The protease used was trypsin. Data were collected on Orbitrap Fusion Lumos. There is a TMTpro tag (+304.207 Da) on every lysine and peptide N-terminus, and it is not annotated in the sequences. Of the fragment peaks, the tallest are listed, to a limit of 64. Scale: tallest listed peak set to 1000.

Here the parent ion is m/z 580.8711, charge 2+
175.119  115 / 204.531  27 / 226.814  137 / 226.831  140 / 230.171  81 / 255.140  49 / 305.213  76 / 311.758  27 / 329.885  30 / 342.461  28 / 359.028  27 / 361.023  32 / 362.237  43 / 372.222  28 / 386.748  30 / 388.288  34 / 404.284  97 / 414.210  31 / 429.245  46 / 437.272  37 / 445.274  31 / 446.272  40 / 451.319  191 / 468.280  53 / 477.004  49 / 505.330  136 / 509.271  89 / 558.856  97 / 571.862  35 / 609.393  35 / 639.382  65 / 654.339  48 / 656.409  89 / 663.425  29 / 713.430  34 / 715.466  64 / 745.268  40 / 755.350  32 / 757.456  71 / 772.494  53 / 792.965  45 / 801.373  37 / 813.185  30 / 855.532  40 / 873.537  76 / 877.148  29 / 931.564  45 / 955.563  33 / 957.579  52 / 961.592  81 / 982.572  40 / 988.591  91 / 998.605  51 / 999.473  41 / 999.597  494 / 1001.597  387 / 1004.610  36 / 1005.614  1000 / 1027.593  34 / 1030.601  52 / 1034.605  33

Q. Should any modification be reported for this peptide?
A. No, none to report.

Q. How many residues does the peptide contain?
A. Number of residues: 8.

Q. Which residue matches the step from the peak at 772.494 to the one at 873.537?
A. Gap of 101.043 observed, consistent with residue mass 101.048 for threonine (T).

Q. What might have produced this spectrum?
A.
1) VTPLGTLR - 99%

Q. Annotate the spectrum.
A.
175.119  y1 +R
446.272  y4 +GTL
656.409  y6 +PL
757.456  y7 +T
404.284  b1 +V
505.330  b2 +T
715.466  b4 +PL
772.494  b5 +G
873.537  b6 +T
372.222  y3-NH3
429.245  y4-NH3
639.382  y6-NH3
855.532  b6-H2O
571.862  precursor-H2O++
305.213  whole tag